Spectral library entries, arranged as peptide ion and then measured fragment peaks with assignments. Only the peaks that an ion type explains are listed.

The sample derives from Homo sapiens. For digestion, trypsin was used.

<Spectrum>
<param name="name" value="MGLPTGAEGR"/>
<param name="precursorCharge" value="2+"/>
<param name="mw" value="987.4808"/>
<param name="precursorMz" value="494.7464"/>
<peak_list>
<peak mz="70.07" intensity="97" assignment="P immonium"/>
<peak mz="74.06" intensity="9" assignment="T immonium"/>
<peak mz="84.04" intensity="25" assignment="E-H2O immonium"/>
<peak mz="86.10" intensity="100" assignment="L/I immonium"/>
<peak mz="102.06" intensity="11" assignment="E immonium"/>
<peak mz="104.05" intensity="27" assignment="M immonium"/>
<peak mz="175.12" intensity="25" assignment="y1"/>
<peak mz="189.07" intensity="24" assignment="b2"/>
<peak mz="232.14" intensity="6" assignment="y2"/>
<peak mz="302.15" intensity="10" assignment="b3"/>
<peak mz="344.18" intensity="15" assignment="y7^2+"/>
<peak mz="432.22" intensity="8" assignment="y4"/>
<peak mz="489.24" intensity="9" assignment="y5"/>
<peak mz="590.28" intensity="13" assignment="y6"/>
<peak mz="687.34" intensity="33" assignment="y7"/>
<peak mz="857.44" intensity="7" assignment="y9"/>
</peak_list>
</Spectrum>
Reliability: confident